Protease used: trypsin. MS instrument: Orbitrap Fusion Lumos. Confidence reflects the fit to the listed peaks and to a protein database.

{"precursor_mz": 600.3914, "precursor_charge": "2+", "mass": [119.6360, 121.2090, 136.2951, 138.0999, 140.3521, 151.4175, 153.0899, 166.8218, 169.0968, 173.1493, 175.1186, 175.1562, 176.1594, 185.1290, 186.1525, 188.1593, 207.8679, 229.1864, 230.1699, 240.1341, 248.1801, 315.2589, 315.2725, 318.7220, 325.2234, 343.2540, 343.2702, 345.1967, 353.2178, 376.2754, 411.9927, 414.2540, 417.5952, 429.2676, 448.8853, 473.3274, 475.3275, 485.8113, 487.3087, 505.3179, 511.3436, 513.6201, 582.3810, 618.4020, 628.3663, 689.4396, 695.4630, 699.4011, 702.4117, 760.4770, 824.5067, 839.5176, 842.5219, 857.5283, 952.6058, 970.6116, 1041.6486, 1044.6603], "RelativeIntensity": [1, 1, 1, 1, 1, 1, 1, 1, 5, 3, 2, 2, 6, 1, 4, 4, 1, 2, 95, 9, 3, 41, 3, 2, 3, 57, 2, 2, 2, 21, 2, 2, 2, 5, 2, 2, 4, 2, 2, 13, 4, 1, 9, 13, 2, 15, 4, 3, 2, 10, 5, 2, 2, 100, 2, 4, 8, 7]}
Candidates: {"(+229.16)-IPAAIEK(+229.16)": "65%", "(+229.16)-LPAALEK(+229.16)": "35%"}
Fragment assignments, taking the likeliest candidate:
y1	376.2754
y2	505.3179
y3	618.4020
y4	689.4396
y5	760.4770
y6	857.5283
y6^2+	429.2676
b1	343.2540
b3	511.3436
b4	582.3810
b5	695.4630
b6	824.5067
y2-18	487.3087
y6-18	839.5176
a1	315.2589
internal PA	169.0968
internal AI	185.1290
internal PAA	240.1341
internal PAAI	353.2178
tag ion	230.1699